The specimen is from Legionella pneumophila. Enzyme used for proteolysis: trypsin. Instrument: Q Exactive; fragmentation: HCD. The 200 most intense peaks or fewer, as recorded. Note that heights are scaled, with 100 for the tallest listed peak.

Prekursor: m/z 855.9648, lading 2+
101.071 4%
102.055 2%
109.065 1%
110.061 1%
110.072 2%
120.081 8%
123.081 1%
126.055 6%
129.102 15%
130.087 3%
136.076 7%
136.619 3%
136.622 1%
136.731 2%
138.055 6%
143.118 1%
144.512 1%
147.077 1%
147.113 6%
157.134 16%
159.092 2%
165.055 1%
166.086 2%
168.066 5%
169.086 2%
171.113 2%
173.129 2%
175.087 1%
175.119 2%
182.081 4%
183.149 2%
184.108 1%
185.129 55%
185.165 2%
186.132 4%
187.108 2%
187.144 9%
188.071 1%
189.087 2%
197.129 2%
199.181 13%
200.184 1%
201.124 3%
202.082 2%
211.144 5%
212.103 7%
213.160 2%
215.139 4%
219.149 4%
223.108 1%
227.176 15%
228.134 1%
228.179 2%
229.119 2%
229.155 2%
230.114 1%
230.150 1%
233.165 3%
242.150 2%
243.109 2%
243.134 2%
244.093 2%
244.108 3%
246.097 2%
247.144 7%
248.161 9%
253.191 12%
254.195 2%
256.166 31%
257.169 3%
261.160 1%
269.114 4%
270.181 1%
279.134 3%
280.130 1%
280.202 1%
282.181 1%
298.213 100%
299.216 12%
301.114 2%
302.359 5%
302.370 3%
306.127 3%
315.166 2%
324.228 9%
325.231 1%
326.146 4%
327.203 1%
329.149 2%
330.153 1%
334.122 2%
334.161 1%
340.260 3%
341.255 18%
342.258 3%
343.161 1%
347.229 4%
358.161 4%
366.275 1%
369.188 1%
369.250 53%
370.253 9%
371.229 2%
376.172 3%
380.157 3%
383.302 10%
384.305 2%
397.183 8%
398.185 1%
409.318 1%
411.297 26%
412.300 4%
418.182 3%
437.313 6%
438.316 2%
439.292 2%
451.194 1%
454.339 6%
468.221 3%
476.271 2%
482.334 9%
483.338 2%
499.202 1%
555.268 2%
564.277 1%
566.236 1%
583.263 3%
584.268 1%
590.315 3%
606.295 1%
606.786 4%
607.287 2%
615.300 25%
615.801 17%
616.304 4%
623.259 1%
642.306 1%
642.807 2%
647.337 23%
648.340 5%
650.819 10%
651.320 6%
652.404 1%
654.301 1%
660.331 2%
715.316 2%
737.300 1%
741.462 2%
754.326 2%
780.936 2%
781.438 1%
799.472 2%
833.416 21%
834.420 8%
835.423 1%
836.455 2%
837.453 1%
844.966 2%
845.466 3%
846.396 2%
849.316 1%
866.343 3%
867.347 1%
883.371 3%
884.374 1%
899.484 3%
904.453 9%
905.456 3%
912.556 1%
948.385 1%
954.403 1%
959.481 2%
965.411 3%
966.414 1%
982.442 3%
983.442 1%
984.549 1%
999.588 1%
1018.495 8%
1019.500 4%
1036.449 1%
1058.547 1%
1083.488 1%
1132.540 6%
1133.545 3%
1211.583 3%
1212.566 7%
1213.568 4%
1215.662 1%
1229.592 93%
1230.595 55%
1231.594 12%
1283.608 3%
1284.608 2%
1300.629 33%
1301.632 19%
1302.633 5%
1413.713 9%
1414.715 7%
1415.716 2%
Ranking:
* ALIIAPNNAWGNEVTK 0.99
Molecular formula: C77H123N21O23
Monoisotopic mass: 1709.9101 Da
Share of listed intensity explained: 67%
Cleavages seen: 14 of 15
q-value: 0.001
Observed mass: 1709.915 Da
Peak annotations: 102.055 imm(E), 129.102 y1-H2O, 130.087 y1-NH3, 147.113 y1, 157.134 a2, 159.092 imm(W), 173.129 internal VT-CO, 184.108 internal PN-CO, 185.129 b2, 186.132 b2 isotope, 199.181 internal LI-CO, 200.184 internal LI-CO isotope, 201.124 internal VT, 212.103 internal PN, 227.176 internal LI, 228.179 internal LI isotope, 229.119 internal EV, 230.150 y2-H2O, 244.093 internal NE, 244.108 internal WG, 248.161 y2, 280.202 b3-H2O, 282.181 internal IAP, 298.213 b3, 299.216 b3 isotope, 301.114 internal GNE, 326.146 internal PNN, 340.260 internal LII, 343.161 internal NEV, 347.229 y3, 383.302 a4, 384.305 a4 isotope, 397.183 internal APNN, 398.185 internal APNN isotope, 411.297 b4, 412.300 b4 isotope, 454.339 a5, 476.271 y4, 482.334 b5, 483.338 b5 isotope, 583.263 internal PNNAW, 584.268 internal PNNAW isotope, 590.315 y5, 606.295 y11-H2O^2, 606.786 y11-NH3^2, 607.287 y11-NH3^2 isotope, 615.300 y11^2, 615.801 y11^2 isotope, 616.304 y11^2 2nd isotope, 642.306 y12-NH3^2, 642.807 y12-NH3^2 isotope, 647.337 y6, 648.340 y6 isotope, 650.819 y12^2, 651.320 y12^2 isotope, 833.416 y7, 834.420 y7 isotope, 835.423 y7 2nd isotope, 904.453 y8, 905.456 y8 isotope, 1018.495 y9, 1019.500 y9 isotope, 1132.540 y10, 1133.545 y10 isotope, 1211.583 y11-H2O, 1212.566 y11-NH3, 1213.568 y11-NH3 isotope, 1229.592 y11, 1230.595 y11 isotope, 1231.594 y11 2nd isotope, 1283.608 y12-NH3, 1284.608 y12-NH3 isotope, 1300.629 y12, 1301.632 y12 isotope, 1302.633 y12 2nd isotope, 1413.713 y13, 1414.715 y13 isotope, 1415.716 y13 2nd isotope